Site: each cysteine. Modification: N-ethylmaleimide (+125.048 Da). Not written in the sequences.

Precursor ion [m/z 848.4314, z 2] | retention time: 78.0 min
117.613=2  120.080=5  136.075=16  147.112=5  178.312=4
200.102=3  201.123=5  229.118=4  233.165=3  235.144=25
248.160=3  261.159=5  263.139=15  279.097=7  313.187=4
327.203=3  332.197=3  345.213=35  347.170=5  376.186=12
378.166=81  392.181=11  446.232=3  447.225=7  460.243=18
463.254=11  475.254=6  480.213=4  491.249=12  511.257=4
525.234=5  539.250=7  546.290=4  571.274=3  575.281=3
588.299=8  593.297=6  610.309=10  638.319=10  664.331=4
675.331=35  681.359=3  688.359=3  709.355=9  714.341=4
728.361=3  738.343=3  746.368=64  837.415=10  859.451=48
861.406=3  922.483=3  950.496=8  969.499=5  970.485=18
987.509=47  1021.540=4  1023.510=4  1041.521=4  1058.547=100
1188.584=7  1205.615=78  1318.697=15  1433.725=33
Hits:
* VYDLFAQIASQDPTK (0.99)
Modifications: none
Formula: C77H118N18O25
Calculated monoisotopic mass: 1694.8516 Da
Mass error: -1.9 ppm
Intensity explained: 91%
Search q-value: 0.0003
Stretches of unproven order: V1-Y2
Marked peaks:
ion	m/z
y10	1058.55
b3	378.17
y11	1205.62
y7	746.37
y8	859.45
y9	987.51
y6	675.33
y3	345.21
y13	1433.73
a2	235.14
y4	460.24
y9-NH3	970.49
Imm-Y	136.08
y12	1318.70
b2	263.14
b4	491.25
int DLF	376.19
a4	463.25
int YDL	392.18
b7	837.42
b5	638.32
b6	709.36
b8	950.50
y5	588.30
y11-NH3	1188.58
int YD	279.10
int YDLF	539.25
int DLFA	447.23
int LF	261.16
y9-H2O	969.50
int FAQ	347.17
Imm-F	120.08
int DL-CO	201.12
y1	147.11
int AQI	313.19
b9	1021.54
int DL	229.12
y10-NH3	1041.52
y5-NH3	571.27
a6	681.36
y3-H2O	327.20
y2	248.16
int LFA	332.20
int LF-CO	233.17
y7-H2O	728.36
int AQ	200.10

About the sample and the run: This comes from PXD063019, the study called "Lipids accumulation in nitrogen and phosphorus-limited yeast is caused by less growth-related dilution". Organisms in this study: Yarrowia lipolytica and Rhodotorula toruloides. The sample: strain: IFO0880; material: cells; method: label-free data-dependent acquisition, Orbitrap Fusion Lumos. Cleavage enzyme: trypsin. Fragmentation by HCD.